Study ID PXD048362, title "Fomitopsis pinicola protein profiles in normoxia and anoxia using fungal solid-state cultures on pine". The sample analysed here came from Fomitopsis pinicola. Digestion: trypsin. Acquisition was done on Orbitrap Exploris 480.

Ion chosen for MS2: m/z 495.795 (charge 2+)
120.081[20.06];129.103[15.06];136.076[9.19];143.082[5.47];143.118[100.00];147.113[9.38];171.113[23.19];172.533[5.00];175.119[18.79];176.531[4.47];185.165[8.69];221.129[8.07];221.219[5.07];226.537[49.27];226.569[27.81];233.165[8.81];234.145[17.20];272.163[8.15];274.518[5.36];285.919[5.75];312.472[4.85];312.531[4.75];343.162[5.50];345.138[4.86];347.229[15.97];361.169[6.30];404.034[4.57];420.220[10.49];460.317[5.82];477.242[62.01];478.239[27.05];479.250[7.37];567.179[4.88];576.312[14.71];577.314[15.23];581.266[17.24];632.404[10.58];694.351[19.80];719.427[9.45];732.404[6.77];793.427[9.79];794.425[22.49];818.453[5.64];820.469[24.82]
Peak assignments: 143.12 -> a2+, 820.47 -> y8+, 171.11 -> b2+, 234.15 -> y2+, 347.23 -> y3+, 129.10 -> y1-H2O+, 632.40 -> y6+, 719.43 -> y7+, 147.11 -> y1+, 272.16 -> b3+, 460.32 -> y4+
Ranking:
1. GITSTAIISK - near certain
Calculated monoisotopic mass: 989.5757 Da
Matched intensity: 35%
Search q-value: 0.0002
Protein match: Uncharacterized protein (FOMPIDRAFT_1061802, S8F7C0)
Position in protein: 205-214
Observed mass: 989.575 Da
Apparently also in the isolation window: SQVHEIVLVGGSTR (3+), giving 175.12 -> y1+, 420.22 -> y4+, 477.24 -> y5+, 576.31 -> y6+, 581.27 -> b5+, 694.35 -> b6+, 793.43 -> b7+